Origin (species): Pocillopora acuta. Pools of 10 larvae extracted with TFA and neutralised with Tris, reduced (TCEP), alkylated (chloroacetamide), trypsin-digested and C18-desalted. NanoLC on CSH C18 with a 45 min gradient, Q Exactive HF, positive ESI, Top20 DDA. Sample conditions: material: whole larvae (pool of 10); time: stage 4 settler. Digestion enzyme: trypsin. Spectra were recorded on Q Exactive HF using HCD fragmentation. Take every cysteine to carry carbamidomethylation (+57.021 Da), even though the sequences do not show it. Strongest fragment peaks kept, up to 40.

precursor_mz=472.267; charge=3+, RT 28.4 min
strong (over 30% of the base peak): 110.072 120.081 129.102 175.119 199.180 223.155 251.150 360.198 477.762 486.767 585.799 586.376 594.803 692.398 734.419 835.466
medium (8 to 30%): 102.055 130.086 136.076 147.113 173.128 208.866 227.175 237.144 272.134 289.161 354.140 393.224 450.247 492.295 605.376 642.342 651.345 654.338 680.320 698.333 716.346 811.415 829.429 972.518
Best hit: EKLESELILANR
Conf.: very high
Share of listed intensity explained: 21%
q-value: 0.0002
Protein: Rootletin-like coiled-coil domain-containing protein (pdam_00009995, A0A3M6V0K0)
Position in protein: 836-847
Measured neutral mass: 1413.779 Da
Residues whose order the peaks leave open: E1-E6
Ions assigned: a1 102.055, y1 175.119, y4 2+ 237.144, y2-NH3 272.134, y2 289.161, y3 360.198, b6-H2O 698.333, b6 716.346, b7-H2O 811.415, b7 829.429